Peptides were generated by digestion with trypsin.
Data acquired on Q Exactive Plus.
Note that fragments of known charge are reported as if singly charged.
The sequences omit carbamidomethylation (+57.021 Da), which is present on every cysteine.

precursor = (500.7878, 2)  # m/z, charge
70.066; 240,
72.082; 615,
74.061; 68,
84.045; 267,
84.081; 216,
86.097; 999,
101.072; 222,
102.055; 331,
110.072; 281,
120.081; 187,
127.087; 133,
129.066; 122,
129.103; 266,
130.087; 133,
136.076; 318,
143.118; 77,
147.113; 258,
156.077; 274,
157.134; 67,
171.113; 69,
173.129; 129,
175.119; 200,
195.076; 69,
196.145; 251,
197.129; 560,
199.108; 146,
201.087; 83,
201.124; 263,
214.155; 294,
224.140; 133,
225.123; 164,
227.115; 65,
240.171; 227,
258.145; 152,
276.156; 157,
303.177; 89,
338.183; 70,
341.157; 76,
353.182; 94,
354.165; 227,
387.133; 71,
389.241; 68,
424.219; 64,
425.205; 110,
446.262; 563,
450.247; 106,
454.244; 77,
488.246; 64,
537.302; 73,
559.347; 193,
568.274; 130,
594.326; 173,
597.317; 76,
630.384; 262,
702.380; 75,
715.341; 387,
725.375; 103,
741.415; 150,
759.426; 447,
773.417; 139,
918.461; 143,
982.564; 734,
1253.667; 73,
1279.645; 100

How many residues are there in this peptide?
Its length is 9 residues.

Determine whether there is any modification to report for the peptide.
No modification to report.

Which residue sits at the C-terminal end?
K, that is, lysine.

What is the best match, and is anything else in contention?
1. QIEAIGLEK, very high, 99%

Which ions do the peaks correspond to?
86.097	immonium L/I
446.262	y4
759.426	y7
102.055	immonium E
214.155	a2
84.045	immonium E-18
129.103	y1-18
630.384	y6
147.113	y1
354.165	b3-17
101.072	a1
84.081	immonium K-17
559.347	y5
594.326	b6-18
225.123	b2-17
276.156	y2
258.145	y2-18
741.415	y7-18
224.140	b2-18
130.087	y1-17
425.205	b4-17
353.182	b3-18
537.302	b5-18
389.241	y3
424.219	b4-18

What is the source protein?
Uncharacterized protein (TUM16652_28450, A0ABD0BY12), residues 249 to 257; number of other genes with the same peptide: 2.

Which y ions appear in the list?
y1, y2, y3, y4, y5, y6 and y7.